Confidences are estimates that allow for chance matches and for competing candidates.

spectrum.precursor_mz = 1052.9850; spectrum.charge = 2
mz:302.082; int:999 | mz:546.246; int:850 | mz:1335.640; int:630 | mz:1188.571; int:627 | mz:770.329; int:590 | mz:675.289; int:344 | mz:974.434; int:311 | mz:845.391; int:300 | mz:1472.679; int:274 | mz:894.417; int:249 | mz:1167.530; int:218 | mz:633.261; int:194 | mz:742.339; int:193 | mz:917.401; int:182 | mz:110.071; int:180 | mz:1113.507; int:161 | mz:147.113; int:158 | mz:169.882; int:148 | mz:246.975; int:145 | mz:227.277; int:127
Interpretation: SMVWEHFTIEAVEPNC(+57.02)R, very high
Monoisotopic mass: 2103.9506 Da
Matched intensity: 74%
Neutral mass: 2103.955 Da
Assignments: 110.071 -> imm. H | 546.246 -> y4 | 633.261 -> b5 | 675.289 -> y5 | 742.339 -> a6 | 770.329 -> b6 | 845.391 -> y7 | 894.417 -> y14²⁺ | 917.401 -> b7 | 974.434 -> y8 | 1113.507 -> b9-H2O | 1188.571 -> y10 | 1335.640 -> y11 | 1472.679 -> y12

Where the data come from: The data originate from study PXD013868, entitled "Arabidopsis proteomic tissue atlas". Sampled organism(s): Arabidopsis thaliana. Conditions of this sample: strain: Columbia-0; genotype: wild type. Digestion was done with trypsin. The spectra come from Q Exactive HF, and fragmentation was by HCD.